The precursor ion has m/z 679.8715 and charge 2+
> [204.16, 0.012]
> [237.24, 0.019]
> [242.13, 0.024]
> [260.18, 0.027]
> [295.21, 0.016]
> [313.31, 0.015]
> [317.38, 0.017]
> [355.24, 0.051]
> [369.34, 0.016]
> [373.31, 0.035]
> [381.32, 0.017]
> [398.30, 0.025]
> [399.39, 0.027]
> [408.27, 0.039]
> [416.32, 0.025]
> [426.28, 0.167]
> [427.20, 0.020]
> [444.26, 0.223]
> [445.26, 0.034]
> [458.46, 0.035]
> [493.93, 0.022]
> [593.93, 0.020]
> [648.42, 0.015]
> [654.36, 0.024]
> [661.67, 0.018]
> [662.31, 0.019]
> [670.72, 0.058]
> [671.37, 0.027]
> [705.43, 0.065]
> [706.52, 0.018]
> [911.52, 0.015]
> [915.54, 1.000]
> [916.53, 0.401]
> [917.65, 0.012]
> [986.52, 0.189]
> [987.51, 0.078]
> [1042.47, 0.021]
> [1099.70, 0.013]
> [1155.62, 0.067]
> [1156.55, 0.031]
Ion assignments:
y2 204.16
y6 648.42
y7 705.43
y9 915.54
y9++ 458.46
y10 986.52
y10++ 493.93
b3 260.18
b4 373.31
b5 444.26
b7 654.36
b11 1042.47
b12 1155.62
b3-H2O 242.13
b4-H2O 355.24
b5-H2O 426.28
a5 416.32
b5 isotope 445.26
y7 isotope 706.52
y9 isotope 916.53
y10 isotope 987.51
b12 isotope 1156.55
Rank 1: N(+0.98)GSLAPLGSMLIGK 98%
Elemental formula: C59H103N15O19S
Monoisotopic mass: 1357.7275 Da
Mass error: +0.7 ppm
Explained intensity: 87%
Cleavages seen: 7 of 13
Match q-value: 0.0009
Observed mass: 1357.728 Da
Order not fixed by the main ion series: N1-S3, P6-L7, S9-L11, G13-K14

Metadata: Organisms in this study: Bathymodiolus thermophilus and Bathymodiolus azoricus. Sample conditions: material: gill tissue. The proteins underwent trypsin digestion. Fragment masses are of low resolution, good to about 0.5 m/z.